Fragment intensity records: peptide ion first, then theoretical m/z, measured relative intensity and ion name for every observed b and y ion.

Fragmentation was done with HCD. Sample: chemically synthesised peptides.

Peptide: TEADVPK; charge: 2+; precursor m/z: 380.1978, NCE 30
<pre>
(147.113,11) y(1)
(231.098,21) b(2)
(244.166,100) y(2)
(343.234,14) y(3)
(417.162,2) b(4)
(458.261,4) y(4)
(529.298,45) y(5)
(658.341,15) y(6)
</pre>

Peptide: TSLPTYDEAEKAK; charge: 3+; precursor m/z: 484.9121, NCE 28
<pre>
(147.113,3) y(1)
(189.087,19) b(2)
(218.150,3) y(2)
(302.171,1) b(3)
(346.245,3) y(3)
(395.701,1) y(7) 2+
(475.287,3) y(4)
(527.756,6) y(9) 2+
(546.325,4) y(5)
(576.283,100) y(10) 2+
(632.825,16) y(11) 2+
(675.367,3) y(6)
(676.341,3) y(12) 2+
(790.394,4) y(7)
(953.457,7) y(8)
(1054.505,5) y(9)
(1151.558,2) y(10)
</pre>

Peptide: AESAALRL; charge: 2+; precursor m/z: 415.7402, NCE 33
<pre>
(132.102,2) y(1)
(201.087,27) b(2)
(272.184,1) y(5) 2+
(288.119,3) b(3)
(288.203,8) y(2)
(401.287,13) y(3)
(472.324,33) y(4)
(543.361,21) y(5)
(630.393,100) y(6)
(759.436,5) y(7)
</pre>

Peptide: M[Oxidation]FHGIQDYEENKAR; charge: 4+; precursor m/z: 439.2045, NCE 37
<pre>
(175.119,61) y(1)
(187.629,3) y(3) 2+
(216.589,2) b(3) 2+
(244.651,14) y(4) 2+
(245.099,3) b(4) 2+
(246.156,70) y(2)
(309.172,5) y(5) 2+
(373.693,15) y(6) 2+
(374.251,43) y(3)
(423.184,2) b(7) 2+
(432.170,8) b(3)
(455.225,36) y(7) 2+
(487.236,1) y(12) 3+
(488.294,80) y(4)
(489.191,14) b(4)
(512.738,18) y(8) 2+
(576.768,2) y(9) 2+
(602.276,9) b(5)
(617.337,100) y(5)
(730.350,6) y(12) 2+
(746.379,74) y(6)
(845.361,3) b(7)
(909.442,15) y(7)
(1008.424,1) b(8)
(1024.469,8) y(8)
</pre>

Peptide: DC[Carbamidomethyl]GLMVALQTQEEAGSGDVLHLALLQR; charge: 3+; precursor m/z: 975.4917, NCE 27
<pre>
(175.119,6) y(1)
(276.065,12) b(2)
(303.178,4) y(2)
(333.086,46) b(3)
(416.262,5) y(3)
(446.170,37) b(4)
(529.346,7) y(4)
(577.211,30) b(5)
(600.383,10) y(5)
(617.867,1) y(11) 2+
(661.383,2) y(12) 2+
(676.279,25) b(6)
(689.894,7) y(13) 2+
(713.467,7) y(6)
(725.412,5) y(14) 2+
(747.316,17) b(7)
(789.934,6) y(15) 2+
(850.526,9) y(7)
(854.455,9) y(16) 2+
(860.400,12) b(8)
(918.484,11) y(17) 2+
(963.610,6) y(8)
(969.008,41) y(18) 2+
(988.459,4) b(9)
(1033.037,41) y(19) 2+
(1062.678,4) y(9)
(1089.579,57) y(20) 2+
(1125.098,100) y(21) 2+
(1174.632,59) y(22) 2+
(1234.727,5) y(11)
(1240.152,57) y(23) 2+
(1296.694,5) y(24) 2+
(1321.759,2) y(12)
(1325.205,12) y(25) 2+
(1378.780,9) y(13)
(1449.817,5) y(14)
(1578.860,4) y(15)
(1707.902,2) y(16)
(1835.961,2) y(17)
</pre>

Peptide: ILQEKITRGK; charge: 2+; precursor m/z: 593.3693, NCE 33
<pre>
(147.113,100) y(1)
(227.175,18) b(2)
(355.234,9) b(3)
(461.283,27) y(4)
(480.285,27) y(8) 2+
(484.277,73) b(4)
(536.827,73) y(9) 2+
(574.367,55) y(5)
(831.505,73) y(7)
(959.563,73) y(8)
(1072.647,18) y(9)
</pre>

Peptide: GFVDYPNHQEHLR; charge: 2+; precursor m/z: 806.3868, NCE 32
<pre>
(175.119,9) y(1)
(205.097,28) b(2)
(288.203,5) y(2)
(304.166,8) b(3)
(410.215,7) y(6) 2+
(419.193,18) b(4)
(425.262,12) y(3)
(467.236,2) y(7) 2+
(515.763,38) y(8) 2+
(554.305,6) y(4)
(582.256,5) b(5)
(597.294,50) y(9) 2+
(654.808,11) y(10) 2+
(682.363,14) y(5)
(704.342,11) y(11) 2+
(819.422,13) y(6)
(930.410,2) b(8)
(933.465,10) y(7)
(1030.518,100) y(8)
(1058.469,1) b(9)
(1193.581,12) y(9)
(1308.608,16) y(10)
</pre>